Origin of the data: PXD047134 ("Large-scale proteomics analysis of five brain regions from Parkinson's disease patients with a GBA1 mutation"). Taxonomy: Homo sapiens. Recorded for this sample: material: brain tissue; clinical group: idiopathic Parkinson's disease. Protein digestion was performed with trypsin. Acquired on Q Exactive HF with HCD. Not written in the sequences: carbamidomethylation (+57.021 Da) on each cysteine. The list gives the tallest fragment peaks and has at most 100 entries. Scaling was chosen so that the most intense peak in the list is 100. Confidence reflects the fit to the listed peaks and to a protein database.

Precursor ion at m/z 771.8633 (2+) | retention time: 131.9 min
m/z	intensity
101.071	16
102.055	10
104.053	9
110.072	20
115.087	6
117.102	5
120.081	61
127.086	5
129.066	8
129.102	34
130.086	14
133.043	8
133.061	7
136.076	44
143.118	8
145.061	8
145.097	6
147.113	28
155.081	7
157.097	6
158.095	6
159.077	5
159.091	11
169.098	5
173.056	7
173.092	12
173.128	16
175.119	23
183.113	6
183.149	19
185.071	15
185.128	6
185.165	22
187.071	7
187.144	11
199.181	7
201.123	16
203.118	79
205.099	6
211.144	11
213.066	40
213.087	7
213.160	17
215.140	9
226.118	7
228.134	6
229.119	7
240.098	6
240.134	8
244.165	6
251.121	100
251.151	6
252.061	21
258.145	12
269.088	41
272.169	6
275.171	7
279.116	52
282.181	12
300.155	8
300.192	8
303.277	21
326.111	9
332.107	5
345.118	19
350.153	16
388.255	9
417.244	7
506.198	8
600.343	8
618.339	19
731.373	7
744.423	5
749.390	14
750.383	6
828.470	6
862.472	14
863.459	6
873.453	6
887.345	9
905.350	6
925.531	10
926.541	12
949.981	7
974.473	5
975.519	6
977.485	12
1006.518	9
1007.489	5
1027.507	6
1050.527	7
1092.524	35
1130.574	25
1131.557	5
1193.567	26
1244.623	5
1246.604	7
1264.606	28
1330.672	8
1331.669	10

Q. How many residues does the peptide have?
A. Residue count: 13.

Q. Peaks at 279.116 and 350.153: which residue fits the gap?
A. They sit 71.037 apart, and that matches alanine (A) (residue mass 71.037).

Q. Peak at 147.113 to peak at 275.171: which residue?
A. The gap is 128.058, which matches glutamine (Q), residue mass 128.059.

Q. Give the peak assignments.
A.
101.07: Imm-Q
102.06: Imm-E
104.05: Imm-M
120.08: Imm-F
129.10: y1-18
130.09: y1-17
147.11: y1
251.12: a2
258.15: y2-17
275.17: y2
279.12: b2
332.11: internal TN(+0.98)D
350.15: b3
388.26: y3
618.34: y5
731.37: y6-18
749.39: y6
862.47: y7
1092.52: y9
1193.57: y10
1246.60: y11-18
1264.61: y11

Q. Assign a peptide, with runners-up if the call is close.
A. FMATN(+0.98)DLMTELQK
Assignment confidence: very high, 99%

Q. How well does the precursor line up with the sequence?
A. Error in ppm: +1.0 (calculated m/z 771.8626).